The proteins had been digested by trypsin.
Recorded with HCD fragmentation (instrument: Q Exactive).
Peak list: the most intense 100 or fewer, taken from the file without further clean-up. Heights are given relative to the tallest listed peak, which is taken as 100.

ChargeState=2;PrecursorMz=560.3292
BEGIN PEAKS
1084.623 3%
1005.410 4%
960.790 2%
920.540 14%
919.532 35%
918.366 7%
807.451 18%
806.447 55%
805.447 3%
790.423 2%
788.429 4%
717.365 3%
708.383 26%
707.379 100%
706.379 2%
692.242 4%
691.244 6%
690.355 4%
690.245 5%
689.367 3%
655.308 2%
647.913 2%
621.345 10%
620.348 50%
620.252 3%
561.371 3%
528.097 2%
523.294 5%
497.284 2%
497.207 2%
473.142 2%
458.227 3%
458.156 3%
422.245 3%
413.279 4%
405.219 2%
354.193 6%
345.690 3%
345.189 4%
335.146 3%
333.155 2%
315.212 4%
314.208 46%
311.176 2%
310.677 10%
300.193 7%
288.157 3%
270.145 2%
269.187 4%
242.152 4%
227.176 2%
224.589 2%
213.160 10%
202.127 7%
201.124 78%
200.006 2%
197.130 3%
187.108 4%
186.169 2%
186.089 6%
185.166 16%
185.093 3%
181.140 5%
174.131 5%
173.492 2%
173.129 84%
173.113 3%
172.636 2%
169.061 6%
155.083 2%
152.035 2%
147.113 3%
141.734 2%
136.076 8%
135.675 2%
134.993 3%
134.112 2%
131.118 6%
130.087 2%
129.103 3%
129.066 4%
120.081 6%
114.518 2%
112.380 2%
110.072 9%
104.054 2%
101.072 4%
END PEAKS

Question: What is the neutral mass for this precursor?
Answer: A neutral mass of 1118.644 Da follows from (m/z − 1.00728) × 2.

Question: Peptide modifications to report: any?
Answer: Yes. Mods: a heavy SILAC label on R11.

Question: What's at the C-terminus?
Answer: R, that is, arginine.

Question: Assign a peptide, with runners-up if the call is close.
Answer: SILVSPTGPSR[Label:13C(6)]
Posterior probability: 99%

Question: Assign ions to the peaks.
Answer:
- internal-GP, 155.083
- a2, 173.129
- a2 M+1, 174.131
- y1, 181.140
- internal-SP, 185.093
- internal-LV-CO, 185.166
- internal-LV-CO M+1, 186.169
- internal-VS, 187.108
- b2, 201.124
- b2 M+1, 202.127
- internal-LV, 213.160
- internal-IL, 227.176
- internal-LVS, 300.193
- y6++, 310.677
- y6++ M+1, 311.176
- b3, 314.208
- b3 M+1, 315.212
- y7-H2O++, 345.189
- y7-H2O++ M+1, 345.690
- y7++, 354.193
- y4-NH3, 405.219
- b4, 413.279
- y4, 422.245
- y5, 523.294
- y6, 620.348
- y6 M+1, 621.345
- y7-H2O, 689.367
- y7-NH3, 690.355
- y7, 707.379
- y7 M+1, 708.383
- y8, 806.447
- y8 M+1, 807.451
- y9, 919.532
- y9 M+1, 920.540

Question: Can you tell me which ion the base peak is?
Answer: m/z 707.379 is labelled y7, which refers to the last 7 residues (SPTGPSR), charge 1+.

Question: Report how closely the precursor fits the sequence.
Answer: Theoretical m/z 560.3268; mass error +4.2 ppm.